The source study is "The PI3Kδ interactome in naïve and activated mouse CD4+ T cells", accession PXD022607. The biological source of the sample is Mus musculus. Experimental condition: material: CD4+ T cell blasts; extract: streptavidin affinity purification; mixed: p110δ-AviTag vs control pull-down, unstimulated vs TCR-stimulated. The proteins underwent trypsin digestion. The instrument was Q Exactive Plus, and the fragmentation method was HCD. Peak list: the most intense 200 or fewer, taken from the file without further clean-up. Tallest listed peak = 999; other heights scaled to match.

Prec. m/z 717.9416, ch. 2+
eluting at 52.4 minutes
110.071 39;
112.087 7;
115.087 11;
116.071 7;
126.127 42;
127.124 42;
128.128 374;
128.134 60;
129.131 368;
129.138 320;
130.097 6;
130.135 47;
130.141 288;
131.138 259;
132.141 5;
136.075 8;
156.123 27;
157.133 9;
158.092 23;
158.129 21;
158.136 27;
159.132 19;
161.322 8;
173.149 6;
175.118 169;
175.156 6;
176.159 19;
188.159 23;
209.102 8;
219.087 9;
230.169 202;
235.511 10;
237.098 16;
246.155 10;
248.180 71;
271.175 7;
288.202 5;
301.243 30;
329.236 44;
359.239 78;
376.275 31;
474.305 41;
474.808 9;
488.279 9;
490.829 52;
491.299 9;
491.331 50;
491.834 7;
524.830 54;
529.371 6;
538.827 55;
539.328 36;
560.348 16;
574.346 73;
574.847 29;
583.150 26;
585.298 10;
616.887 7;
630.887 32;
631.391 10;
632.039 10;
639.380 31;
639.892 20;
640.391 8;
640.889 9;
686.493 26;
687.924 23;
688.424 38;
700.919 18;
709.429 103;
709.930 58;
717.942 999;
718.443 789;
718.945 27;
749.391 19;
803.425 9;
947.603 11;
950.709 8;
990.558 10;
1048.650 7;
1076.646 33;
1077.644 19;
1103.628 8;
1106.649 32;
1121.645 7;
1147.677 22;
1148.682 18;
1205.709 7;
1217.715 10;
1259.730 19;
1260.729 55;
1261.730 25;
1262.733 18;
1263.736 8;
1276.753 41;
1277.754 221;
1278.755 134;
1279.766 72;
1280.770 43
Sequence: (+229.16)-VK(+229.16)FNEALR
Confidence: near certain, 99%
Alternatives: -
Chemical formula: C60[13C]8H113N15[15N]2O16
Measured neutral mass: 1433.869 Da
Labelled peaks: R-NH3 immonium (112.087), reporter ion (126.127), reporter ion (127.124), reporter ion (128.128), reporter ion (128.134), reporter ion (129.131), reporter ion (129.138), reporter ion (130.135), reporter ion (130.141), reporter ion (131.138), reporter ion iso1 (132.141), y1-NH3 (158.092), y1 (175.118), whole tag (230.169), y2-NH3 (271.175), y2 (288.202), a1 (301.243), b1 (329.236), y3 (359.239), b4++ (474.305), b4++ iso1 (474.808), y4 (488.279), b5++ (538.827), b5++ iso1 (539.328), b6++ (574.346), b6++ iso1 (574.847), y5-NH3 (585.298), b7++ (630.887), b7++ iso1 (631.391), b2 (686.493), prec-NH3++ (709.429), prec-NH3++ iso1 (709.930), prec++ (717.942), prec++ iso1 (718.443), prec++ iso2 (718.945), y6 (749.391), b4 (947.603), a5 (1048.650), b5 (1076.646), b5 iso1 (1077.644), y7 (1106.649), b6 (1147.677), b6 iso1 (1148.682)